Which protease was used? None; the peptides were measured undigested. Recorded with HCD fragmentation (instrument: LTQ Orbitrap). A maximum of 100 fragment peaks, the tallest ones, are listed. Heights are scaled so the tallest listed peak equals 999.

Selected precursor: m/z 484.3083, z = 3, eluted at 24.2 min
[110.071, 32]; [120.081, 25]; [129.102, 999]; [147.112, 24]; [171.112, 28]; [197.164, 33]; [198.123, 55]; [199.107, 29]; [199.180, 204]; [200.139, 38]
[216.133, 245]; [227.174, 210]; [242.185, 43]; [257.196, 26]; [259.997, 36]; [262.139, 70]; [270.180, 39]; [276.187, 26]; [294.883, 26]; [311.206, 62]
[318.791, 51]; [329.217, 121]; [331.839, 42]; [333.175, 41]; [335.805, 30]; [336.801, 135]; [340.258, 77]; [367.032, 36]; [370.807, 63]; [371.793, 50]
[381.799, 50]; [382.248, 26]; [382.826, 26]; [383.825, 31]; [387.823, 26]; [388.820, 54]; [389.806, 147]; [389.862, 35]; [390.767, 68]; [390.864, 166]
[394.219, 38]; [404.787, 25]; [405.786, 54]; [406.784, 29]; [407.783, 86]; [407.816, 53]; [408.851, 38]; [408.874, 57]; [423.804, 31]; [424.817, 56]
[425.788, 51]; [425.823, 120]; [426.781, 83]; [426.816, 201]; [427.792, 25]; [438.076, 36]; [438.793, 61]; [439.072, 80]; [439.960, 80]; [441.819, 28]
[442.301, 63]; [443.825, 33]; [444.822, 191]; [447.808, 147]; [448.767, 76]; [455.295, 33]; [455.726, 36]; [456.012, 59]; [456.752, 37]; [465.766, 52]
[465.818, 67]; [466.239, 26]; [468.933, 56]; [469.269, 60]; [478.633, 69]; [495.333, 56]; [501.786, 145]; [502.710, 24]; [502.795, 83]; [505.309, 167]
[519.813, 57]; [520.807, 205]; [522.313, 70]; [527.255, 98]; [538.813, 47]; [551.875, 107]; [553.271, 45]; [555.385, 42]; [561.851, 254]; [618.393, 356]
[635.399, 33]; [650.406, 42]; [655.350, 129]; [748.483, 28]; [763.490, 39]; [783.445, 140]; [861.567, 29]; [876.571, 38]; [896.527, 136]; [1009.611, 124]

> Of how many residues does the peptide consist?
It contains 13 residues.

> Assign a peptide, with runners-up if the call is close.
1) SKIIIIKKGHAKD (0.99)

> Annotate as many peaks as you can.
110.07 immonium H | 198.12 b2-H2O | 199.11 b2-NH3 | 216.13 b2 | 262.14 y2 | 311.21 b3-H2O | 329.22 b3 | 333.18 y3 | 340.26 III internal | 394.22 KGHA internal | 442.30 b4 | 448.77 y8 2+ | 455.30 y12 3+ | 478.63 parent-NH3 3+ | 505.31 y9 2+ | 527.26 y5 | 555.39 b5 | 561.85 y10 2+ | 618.39 y11 2+ | 655.35 y6 | 783.45 y7 | 896.53 y8 | 1009.61 y9